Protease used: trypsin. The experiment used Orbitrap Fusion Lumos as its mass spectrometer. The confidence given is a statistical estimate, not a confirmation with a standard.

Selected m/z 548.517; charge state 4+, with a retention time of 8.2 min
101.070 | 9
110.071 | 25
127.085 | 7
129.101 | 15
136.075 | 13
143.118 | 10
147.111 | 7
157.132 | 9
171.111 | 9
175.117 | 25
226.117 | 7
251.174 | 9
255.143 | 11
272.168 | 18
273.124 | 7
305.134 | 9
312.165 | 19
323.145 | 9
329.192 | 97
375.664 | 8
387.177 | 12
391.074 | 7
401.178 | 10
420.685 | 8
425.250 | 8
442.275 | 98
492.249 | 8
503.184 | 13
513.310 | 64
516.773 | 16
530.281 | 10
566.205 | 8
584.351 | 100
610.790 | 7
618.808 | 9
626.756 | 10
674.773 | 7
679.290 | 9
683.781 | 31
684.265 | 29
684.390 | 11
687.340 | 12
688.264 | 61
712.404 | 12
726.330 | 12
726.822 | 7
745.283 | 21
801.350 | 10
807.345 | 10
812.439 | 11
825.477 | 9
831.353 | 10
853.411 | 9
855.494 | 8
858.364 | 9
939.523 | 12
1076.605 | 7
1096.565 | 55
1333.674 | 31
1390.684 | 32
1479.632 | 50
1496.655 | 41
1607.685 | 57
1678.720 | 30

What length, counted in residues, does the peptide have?
20 residues in total.

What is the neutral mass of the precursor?
Applying (m/z − 1.00728) × 4 yields 2190.039 Da.

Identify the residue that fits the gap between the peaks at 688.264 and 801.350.
The observed gap, 113.086, agrees with the residue mass of leucine or isoleucine (L/I), 113.084.

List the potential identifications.
1. GQHSYDLGPC[Carbamidomethyl]HNLQAALGPR (prob. 99%)

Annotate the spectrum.
101.070 (imm. Q), 110.071 (imm. H), 136.075 (imm. Y), 143.118 (int(LG-CO)), 171.111 (int(LG)), 175.117 (y1), 255.143 (y2-NH3), 272.168 (y2), 305.134 (b3-H2O), 312.165 (y3-NH3), 323.145 (b3), 329.192 (y3), 401.178 (b7++), 420.685 (b8-H2O++), 425.250 (y4-NH3), 442.275 (y4), 503.184 (int(HSYD)), 513.310 (y5), 530.281 (y10-NH3++), 584.351 (y6), 618.808 (y11++), 626.756 (b11++), 674.773 (b12-H2O++), 683.781 (b12++), 687.340 (y13-NH3++), 688.264 (b6), 712.404 (y7), 801.350 (b7), 825.477 (y8), 831.353 (b15-NH3++), 858.364 (b8), 939.523 (y9), 1076.605 (y10), 1333.674 (y12), 1390.684 (y13), 1479.632 (b13), 1607.685 (b14), 1678.720 (b15)